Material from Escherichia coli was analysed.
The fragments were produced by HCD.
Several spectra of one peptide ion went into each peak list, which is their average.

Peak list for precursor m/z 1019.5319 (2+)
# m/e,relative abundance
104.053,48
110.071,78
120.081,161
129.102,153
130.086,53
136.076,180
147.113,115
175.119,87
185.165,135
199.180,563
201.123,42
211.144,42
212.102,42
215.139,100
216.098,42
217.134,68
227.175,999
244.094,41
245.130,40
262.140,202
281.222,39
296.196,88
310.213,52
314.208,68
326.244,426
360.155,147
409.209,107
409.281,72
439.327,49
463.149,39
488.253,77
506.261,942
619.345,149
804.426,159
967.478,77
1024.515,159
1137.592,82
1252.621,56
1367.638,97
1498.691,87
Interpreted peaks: b(2) = 227.175, y(4) = 506.261, a(2) = 199.180, b(3) = 326.244, y(2) = 262.140, imm(Y) = 136.076, imm(F) = 120.081, y(7) = 804.426, y(9) = 1024.515, y(1)-H2O = 129.102, y(5) = 619.345, int PFD = 360.155, y(1) = 147.113, y(3) = 409.209, int LT = 215.139, y(12) = 1367.638, int VLT-H2O = 296.196, y(13) = 1498.691, y(10) = 1137.592, y(4)-H2O = 488.253, int PF-CO = 217.134, int VLT = 314.208, y(11) = 1252.621, y(1)-NH3 = 130.086, b(4) = 439.327, imm(M) = 104.053, int LP = 211.144, int PF = 245.130, int TMDD = 463.149
Candidate sequences:
  IIVLTMDDLGYGQLPFDK, probability 0.99
Mods: none; Monoisotopic mass: 2037.0493 Da; Explained intensity: 88%; From protein: Uncharacterized sulfatase YdeN (ydeN, P77318); Species: Escherichia coli